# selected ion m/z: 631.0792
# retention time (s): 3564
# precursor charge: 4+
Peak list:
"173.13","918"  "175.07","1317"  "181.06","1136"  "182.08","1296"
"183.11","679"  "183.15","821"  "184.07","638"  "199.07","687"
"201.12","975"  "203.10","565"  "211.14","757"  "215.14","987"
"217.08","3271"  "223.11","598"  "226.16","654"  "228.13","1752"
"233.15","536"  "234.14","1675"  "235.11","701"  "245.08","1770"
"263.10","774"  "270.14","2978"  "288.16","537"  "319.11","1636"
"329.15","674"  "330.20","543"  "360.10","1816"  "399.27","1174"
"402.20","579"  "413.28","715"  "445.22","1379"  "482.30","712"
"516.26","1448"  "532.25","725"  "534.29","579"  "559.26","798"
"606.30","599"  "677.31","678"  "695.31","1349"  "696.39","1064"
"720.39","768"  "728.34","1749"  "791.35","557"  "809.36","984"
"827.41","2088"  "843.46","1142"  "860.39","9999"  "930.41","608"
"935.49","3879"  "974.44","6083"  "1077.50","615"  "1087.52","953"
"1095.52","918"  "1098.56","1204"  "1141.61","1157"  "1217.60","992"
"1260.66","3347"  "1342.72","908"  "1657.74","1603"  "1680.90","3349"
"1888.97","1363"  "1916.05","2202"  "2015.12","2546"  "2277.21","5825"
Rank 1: DEDFVHLRVFQSLPHENKPLT (very likely, 90%)
Formula: C114H173N31O34
Calculated mass: 2520.2761 Da
Error: +4.6 ppm
Organism: Homo sapiens
Neutral mass: 2520.288 Da
Peak identities: y2-H2O 215.14, a2 217.08, y2 233.15, b2 245.08, y3 330.20, b3 360.10, int(PHENK) 606.30, y8 935.49, y16 1916.05, y17 2015.12, y19 2277.21

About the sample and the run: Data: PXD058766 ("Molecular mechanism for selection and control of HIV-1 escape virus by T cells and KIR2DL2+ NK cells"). The study covers Homo sapiens and Human immunodeficiency virus 1. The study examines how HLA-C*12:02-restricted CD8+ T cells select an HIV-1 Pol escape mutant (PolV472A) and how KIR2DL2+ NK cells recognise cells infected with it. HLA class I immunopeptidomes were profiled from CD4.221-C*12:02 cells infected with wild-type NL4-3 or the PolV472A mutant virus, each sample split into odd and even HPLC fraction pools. Experimental condition: strain: CD4.221-C*12:02; material: B lymphoblastoid cells; treatment: HIV-1 NL4-3 PolV472A infection; genotype: virus Pol V472A mutant; time: 3 days post infection; extract: HLA class I peptides (W6/32 immunoprecipitation); fraction: even fraction pool. No protease digestion was performed before the peptides were measured. Measurements were performed with Q Exactive HF as the instrument.